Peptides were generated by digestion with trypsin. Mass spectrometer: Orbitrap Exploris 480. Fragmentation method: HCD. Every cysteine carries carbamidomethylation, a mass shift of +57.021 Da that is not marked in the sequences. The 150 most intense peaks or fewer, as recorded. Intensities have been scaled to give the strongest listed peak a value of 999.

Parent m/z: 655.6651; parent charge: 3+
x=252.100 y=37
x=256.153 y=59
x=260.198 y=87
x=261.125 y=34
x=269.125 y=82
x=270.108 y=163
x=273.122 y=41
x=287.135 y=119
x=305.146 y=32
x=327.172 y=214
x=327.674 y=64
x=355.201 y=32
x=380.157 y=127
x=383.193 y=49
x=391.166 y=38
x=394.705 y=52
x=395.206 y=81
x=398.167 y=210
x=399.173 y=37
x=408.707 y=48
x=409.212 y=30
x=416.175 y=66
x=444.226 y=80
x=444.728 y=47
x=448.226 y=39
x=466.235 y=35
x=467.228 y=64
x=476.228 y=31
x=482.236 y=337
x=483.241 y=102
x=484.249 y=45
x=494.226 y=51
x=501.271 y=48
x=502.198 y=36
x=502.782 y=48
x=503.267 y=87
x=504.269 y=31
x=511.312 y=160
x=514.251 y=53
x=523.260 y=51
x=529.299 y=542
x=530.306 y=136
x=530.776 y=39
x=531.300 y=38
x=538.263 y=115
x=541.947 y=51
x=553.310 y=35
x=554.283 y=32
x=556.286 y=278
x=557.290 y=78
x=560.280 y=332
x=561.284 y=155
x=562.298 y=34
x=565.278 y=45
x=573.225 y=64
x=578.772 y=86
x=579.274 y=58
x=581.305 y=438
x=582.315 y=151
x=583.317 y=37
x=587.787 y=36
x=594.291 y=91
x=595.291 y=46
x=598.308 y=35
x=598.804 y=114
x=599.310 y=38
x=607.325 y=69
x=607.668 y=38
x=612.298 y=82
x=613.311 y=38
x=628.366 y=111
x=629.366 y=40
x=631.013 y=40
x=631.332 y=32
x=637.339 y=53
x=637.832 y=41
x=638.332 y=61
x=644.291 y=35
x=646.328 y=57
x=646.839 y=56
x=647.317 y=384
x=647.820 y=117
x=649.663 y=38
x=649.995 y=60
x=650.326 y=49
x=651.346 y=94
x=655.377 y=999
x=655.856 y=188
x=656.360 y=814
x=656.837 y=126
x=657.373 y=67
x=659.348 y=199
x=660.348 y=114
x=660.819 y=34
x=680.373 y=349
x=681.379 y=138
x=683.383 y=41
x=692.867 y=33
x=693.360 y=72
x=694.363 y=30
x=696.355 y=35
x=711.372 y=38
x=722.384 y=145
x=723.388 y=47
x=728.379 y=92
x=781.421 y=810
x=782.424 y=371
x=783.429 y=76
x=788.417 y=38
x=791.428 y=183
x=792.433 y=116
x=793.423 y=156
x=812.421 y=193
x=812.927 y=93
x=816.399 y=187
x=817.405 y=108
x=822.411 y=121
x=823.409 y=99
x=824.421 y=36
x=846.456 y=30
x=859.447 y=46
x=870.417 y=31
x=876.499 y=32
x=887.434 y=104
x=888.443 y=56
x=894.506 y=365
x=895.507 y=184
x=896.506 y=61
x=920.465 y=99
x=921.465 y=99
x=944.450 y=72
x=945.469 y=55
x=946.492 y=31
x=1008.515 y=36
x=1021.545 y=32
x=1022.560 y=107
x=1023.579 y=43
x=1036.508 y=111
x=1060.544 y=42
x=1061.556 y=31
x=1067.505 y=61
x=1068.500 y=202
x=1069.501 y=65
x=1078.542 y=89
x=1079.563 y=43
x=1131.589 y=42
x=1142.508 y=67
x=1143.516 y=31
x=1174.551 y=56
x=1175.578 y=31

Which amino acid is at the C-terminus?
Lysine, written K.

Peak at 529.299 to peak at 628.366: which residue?
A difference of 99.067 is observed; it matches valine (V), residue mass 99.068.

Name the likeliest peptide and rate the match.
1. SRPSGAPYAGTEYVPGDLK 0.99

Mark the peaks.
256.153 [y5-H2O++]; 260.198 [y2+]; 270.108 [internal PGD]; 327.172 [b7++]; 327.674 [b7++ isotope]; 383.193 [internal PGDL]; 408.707 [b8++]; 409.212 [b8++ isotope]; 444.226 [b9++]; 444.728 [b9++ isotope]; 467.228 [b5-H2O+]; 514.251 [b11-H2O++]; 523.260 [b11++]; 529.299 [y5+]; 530.306 [y5+ isotope]; 530.776 [y10-H2O++]; 538.263 [b6-H2O+]; 556.286 [b6+]; 557.290 [b6+ isotope]; 578.772 [b12-H2O++]; 579.274 [b12-H2O++ isotope]; 587.787 [b12++]; 628.366 [y6+]; 629.366 [y6+ isotope]; 649.663 [prec-H2O+++]; 649.995 [prec-NH3+++]; 650.326 [prec-NH3+++ isotope]; 696.355 [y13-H2O++]; 791.428 [y7+]; 792.433 [y7+ isotope]; 816.399 [b8+]; 817.405 [b8+ isotope]; 859.447 [a9+]; 870.417 [b9-NH3+]; 887.434 [b9+]; 888.443 [b9+ isotope]; 920.465 [y8+]; 921.465 [y8+ isotope]; 944.450 [b10+]; 1060.544 [y10-H2O+]; 1061.556 [y10-H2O+ isotope]; 1078.542 [y10+]; 1131.589 [y11-H2O+]; 1174.551 [b12+]
Probable second peptide in the scan: EGTQLTVVSYGR, 2+, precursor 655.34. Ions: 395.206 [y3+]; 416.175 [b4+]; 482.236 [y4+]; 581.305 [y5+]; 680.373 [y6+]; 781.421 [y7+]; 894.506 [y8+]; 1022.560 [y9+]